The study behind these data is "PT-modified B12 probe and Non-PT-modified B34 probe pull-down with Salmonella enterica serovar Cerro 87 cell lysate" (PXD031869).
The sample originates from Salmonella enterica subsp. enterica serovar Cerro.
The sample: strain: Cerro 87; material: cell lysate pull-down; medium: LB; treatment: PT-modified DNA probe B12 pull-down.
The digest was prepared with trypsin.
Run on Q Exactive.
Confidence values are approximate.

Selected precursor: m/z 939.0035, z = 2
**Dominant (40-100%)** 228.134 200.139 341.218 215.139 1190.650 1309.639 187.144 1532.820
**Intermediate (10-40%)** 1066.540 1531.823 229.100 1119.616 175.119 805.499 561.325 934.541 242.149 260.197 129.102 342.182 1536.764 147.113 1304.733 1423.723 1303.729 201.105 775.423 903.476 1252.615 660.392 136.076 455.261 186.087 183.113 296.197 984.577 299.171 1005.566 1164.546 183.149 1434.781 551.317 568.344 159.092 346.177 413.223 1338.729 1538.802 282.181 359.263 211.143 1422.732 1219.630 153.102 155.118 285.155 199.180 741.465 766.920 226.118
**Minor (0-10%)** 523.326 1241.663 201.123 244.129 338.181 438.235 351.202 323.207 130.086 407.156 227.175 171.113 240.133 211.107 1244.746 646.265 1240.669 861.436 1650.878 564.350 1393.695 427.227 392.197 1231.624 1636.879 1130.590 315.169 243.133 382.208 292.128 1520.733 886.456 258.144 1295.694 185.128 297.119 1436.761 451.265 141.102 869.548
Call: NLLNLGWYQDVSDVLK (confidence 0.90)
Elemental formula: C86H133N21O26
Precursor mass error: +10.3 ppm
Bond coverage: 13 of 15
Specificity: one end was not made by the enzyme
Order taken from the database: N1-L2, S12-D13
Annotation:
228.13: b2
200.14: a2
341.22: b3
1309.64: y11
1066.54: y9
561.33: y5
260.20: y2
129.10: y1-H2O
1536.76: y13
147.11: y1
775.42: y7
903.48: y8
1252.62: y10
660.39: y6
136.08: imm Y
455.26: b4
551.32: b5-NH3
568.34: b5
159.09: imm W
359.26: y3
1422.73: y12
285.16: int(NLG)
438.24: b4-NH3
323.21: b3-H2O
130.09: y1-NH3
407.16: int(YQD)
211.11: b2-NH3
886.46: y8-NH3